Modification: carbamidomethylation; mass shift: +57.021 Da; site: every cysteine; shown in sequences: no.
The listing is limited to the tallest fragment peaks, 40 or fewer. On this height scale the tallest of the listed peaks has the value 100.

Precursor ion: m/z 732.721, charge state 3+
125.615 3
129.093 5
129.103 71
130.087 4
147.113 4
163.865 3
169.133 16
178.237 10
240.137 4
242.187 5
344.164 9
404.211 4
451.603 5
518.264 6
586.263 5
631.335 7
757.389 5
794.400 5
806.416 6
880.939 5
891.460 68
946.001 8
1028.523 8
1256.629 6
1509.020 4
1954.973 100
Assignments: y1 +K at 147.113 | y3 +QE at 404.211 | y4 +N at 518.264 | y5 +L at 631.335 | y6 +Y at 794.400 | y7 +P at 891.460 | y8 +H at 1028.523 | y10 +EV at 1256.629 | y13++ +NQI at 806.416 | y16 +PVM[+15.9949] at 1954.973 | b2 +IK at 242.187 | y1-H2O at 129.103 | y1-NH3 at 130.087 | internal-PVM[+15.9949] at 344.164 | internal-PVM[+15.9949]NQ at 586.263
Likeliest peptide: IKPVM[+15.9949]NQIEVHPYLNQEK
Est. probability: 99%
PTMs: oxidation on M5
Molecular formula: C98H158N26O29S
Matched intensity: 82%
Cleavages seen: 10 of 17
Source protein: Aldose reductase-like (LOC113507907, A0A7E5X2H5)
Protein positions: 177-194

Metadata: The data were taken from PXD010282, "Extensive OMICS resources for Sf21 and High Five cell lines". Organisms in this study: Spodoptera frugiperda and Trichoplusia ni. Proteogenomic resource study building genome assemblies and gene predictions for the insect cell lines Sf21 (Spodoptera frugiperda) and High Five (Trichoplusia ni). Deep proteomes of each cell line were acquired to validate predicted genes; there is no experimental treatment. Recorded for this sample: strain: High Five; material: cells; extract: tryptic peptides, high pH reversed-phase prefractionated; method: MaxQuant Andromeda peak list, HCD FTMS. Enzyme used for proteolysis: trypsin. The peak lists were processed by MaxQuant, which moves fragments of known charge to their 1+ m/z.